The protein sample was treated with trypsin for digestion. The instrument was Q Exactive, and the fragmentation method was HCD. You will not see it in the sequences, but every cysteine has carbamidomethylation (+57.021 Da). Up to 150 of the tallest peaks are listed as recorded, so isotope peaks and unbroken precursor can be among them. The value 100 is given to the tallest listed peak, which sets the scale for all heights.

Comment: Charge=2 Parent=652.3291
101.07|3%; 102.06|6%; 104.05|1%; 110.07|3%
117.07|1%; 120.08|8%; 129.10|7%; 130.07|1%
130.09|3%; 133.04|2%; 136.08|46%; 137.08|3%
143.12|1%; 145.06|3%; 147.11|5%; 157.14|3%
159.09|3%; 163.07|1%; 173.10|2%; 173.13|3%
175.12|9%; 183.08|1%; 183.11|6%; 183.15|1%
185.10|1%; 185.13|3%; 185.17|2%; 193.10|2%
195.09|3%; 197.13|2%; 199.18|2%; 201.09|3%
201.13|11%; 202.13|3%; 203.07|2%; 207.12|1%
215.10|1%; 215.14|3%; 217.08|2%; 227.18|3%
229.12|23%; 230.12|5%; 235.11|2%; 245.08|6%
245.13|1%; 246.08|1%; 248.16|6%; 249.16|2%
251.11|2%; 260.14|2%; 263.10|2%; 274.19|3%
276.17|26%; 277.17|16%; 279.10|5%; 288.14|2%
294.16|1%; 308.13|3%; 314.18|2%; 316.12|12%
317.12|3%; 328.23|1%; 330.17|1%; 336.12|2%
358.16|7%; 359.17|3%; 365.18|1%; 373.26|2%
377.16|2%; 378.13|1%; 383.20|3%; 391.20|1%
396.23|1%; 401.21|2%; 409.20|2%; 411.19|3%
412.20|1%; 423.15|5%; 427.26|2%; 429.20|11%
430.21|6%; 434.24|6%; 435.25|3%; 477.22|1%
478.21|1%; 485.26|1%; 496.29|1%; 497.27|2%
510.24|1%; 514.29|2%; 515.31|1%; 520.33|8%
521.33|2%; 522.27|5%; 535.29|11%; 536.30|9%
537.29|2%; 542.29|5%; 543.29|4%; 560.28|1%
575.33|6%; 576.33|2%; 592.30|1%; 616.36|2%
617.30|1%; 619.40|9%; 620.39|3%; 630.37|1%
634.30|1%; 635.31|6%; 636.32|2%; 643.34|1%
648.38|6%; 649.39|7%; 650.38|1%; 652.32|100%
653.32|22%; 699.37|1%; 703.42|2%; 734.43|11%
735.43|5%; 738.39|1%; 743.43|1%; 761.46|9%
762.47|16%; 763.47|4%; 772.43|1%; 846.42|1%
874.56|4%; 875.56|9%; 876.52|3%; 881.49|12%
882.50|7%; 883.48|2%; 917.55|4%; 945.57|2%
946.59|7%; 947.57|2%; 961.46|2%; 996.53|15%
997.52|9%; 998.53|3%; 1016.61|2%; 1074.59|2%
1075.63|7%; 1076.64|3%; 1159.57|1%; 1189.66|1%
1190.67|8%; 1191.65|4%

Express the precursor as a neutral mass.
In daltons, 1302.644, from (m/z − 1.00728) × 2.

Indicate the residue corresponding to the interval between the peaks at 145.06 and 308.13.
The spacing comes out at 163.07. That corresponds to tyrosine (Y), residue mass 163.06.

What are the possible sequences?
SGYDFDVFVVR
Est. probability: 0.99

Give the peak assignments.
a2 = 117.07, Imm-F = 120.08, Imm-Y = 136.08, Imm-Y isotope = 137.08, b2 = 145.06, y1 = 175.12, y2 = 274.19, b3 = 308.13, internal GYD = 336.12, y3 = 373.26, internal DFD = 378.13, b4 = 423.15, y4 = 520.33, y5 = 619.40, y6 = 734.43, y6 isotope = 735.43, y7 = 881.49, y7 isotope = 882.50, y8 = 996.53, y8 isotope = 997.52, y8 2nd isotope = 998.53

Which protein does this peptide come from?
NADH dehydrogenase [ubiquinone] flavoprotein 1, mitochondrial (NDUFV1, P49821), residues 189 to 199.

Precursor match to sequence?
Error in ppm: +14.7 (calculated m/z 652.3195).

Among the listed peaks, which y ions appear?
y1, y2, y3, y4, y5, y6, y7 and y8.